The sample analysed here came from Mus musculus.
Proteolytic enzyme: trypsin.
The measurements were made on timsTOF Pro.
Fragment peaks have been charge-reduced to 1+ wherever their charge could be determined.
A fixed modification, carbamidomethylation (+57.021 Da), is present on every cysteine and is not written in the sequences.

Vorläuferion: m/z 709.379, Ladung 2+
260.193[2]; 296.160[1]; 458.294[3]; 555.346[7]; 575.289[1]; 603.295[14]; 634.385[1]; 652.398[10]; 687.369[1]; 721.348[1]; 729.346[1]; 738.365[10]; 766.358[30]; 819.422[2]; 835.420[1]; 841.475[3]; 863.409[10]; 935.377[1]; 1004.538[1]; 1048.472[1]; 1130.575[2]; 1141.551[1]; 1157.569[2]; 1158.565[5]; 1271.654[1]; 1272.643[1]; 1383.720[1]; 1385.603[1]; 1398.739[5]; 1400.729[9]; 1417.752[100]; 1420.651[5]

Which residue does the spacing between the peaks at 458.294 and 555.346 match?
Spacing 97.052 -> proline (P), residue mass 97.053.

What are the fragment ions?
y2+ +LK (260.19); y4+ +PT (458.29); y5+ +P (555.35); y6+ +P (652.40); b5+ (603.30); b6+ +Y (766.36); b7+ +P (863.41); b10+ +PPT (1158.57); b11+ +L (1271.65); y6-H2O+ (634.39); a6+ (738.37); a7+ (835.42); precursor+ (1417.75); internal PPT (296.16)

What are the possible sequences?
#1 RGFNQYPPPTLK, confident, 99%

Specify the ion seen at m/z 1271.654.
m/z 1271.654 is b11+: the first 11 residues (RGFNQYPPPTL), charge 1+.

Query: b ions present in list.
b5, b6, b7, b10 and b11.

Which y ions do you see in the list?
y2, y4, y5 and y6.